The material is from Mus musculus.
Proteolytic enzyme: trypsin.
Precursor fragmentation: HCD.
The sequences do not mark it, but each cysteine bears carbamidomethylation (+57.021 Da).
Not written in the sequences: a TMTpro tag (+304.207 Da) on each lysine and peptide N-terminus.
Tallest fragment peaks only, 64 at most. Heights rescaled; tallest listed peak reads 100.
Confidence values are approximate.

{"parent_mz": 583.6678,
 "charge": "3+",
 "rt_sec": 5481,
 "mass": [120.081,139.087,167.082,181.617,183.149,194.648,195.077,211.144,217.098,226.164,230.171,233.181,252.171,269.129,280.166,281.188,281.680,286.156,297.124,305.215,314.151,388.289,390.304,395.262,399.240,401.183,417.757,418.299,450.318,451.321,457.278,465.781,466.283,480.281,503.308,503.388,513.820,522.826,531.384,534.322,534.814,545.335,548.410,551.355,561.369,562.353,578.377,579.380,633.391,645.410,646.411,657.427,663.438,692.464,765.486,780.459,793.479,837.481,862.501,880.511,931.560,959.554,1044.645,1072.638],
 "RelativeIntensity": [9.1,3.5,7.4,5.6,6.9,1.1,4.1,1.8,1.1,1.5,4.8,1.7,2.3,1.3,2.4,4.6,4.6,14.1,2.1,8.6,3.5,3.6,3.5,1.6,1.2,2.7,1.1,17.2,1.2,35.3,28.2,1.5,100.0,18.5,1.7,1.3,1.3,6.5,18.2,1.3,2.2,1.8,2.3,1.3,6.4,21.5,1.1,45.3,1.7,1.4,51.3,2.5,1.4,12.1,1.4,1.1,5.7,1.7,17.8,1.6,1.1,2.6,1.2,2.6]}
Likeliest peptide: LLDFS[Phospho]PIQK (confident)
Formula: C66[13C]14H132N13[15N]4O23P
Precursor mass error: +2.6 ppm
Matched intensity: 53%
Organism: Mus musculus
Neutral mass: 1747.982 Da
Order not shown by the fragments: none
Explained peaks: y1 451.321 | y1²⁺ 226.164 | y2 579.380 | y3 692.464 | y4²⁺ 395.262 | b1 418.299 | b2 531.384 | b3 646.411 | b4 793.479 | y2-H2O 561.369 | y2-NH3 562.353 | y2-NH3²⁺ 281.680 | y6-H3PO4²⁺ 503.308 | b5-H3PO4 862.501 | b6-H3PO4 959.554 | b7-H3PO4 1072.638 | a1 390.304 | a2 503.388 | a4 765.486 | int. PI-CO 183.149 | int. PI 211.144 | imm F 120.081 | cleaved tag 305.215